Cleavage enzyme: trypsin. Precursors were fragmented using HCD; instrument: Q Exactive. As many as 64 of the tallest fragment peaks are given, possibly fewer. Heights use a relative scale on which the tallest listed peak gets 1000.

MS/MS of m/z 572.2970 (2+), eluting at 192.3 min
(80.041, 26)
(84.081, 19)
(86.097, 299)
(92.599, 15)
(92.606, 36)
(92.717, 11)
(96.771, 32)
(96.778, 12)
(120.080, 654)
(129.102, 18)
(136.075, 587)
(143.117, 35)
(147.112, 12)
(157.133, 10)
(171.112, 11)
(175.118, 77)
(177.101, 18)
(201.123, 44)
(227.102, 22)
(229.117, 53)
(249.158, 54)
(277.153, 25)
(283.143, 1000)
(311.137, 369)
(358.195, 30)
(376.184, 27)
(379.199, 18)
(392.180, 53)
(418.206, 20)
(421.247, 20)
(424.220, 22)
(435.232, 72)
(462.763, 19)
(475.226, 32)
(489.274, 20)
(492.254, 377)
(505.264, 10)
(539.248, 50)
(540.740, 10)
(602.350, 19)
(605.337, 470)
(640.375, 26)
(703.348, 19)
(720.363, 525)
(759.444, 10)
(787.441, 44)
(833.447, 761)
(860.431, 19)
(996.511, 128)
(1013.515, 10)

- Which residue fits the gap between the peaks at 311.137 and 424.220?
  The distance between the peaks is 113.083, which fits the residue mass of leucine or isoleucine (L/I), 113.084.

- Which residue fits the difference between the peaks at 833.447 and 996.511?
  The gap is 163.064, which matches tyrosine (Y), residue mass 163.063.

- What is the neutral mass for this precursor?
  Neutral mass: 1142.579 Da; formula: (m/z − 1.00728) × 2.

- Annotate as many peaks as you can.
  * 175.12 = y(1) +R
* 435.23 = y(3) +PY
* 492.25 = y(4) +G
* 605.34 = y(5) +L
* 720.36 = y(6) +D
* 833.45 = y(7) +L
* 996.51 = y(8) +Y
* 311.14 = b(2) +FY
* 424.22 = b(3) +L
* 539.25 = b(4) +D
* 418.21 = y(3)-NH3
* 475.23 = y(4)-NH3
* 283.14 = a(2)
* 143.12 = LG-CO internal
* 171.11 = LG internal
* 201.12 = LD-CO internal
* 229.12 = LD internal
* 249.16 = YL-CO internal
* 277.15 = YL internal
* 392.18 = YLD internal
* 505.26 = YLDL internal
* 86.10 = L/I immonium
* 120.08 = F immonium
* 136.08 = Y immonium

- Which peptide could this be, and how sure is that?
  {"FYLDLGPYR": "99%"}

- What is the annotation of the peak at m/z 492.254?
  Peak at m/z 492.254, assigned y(4): the last 4 residues (GPYR), charge 1+.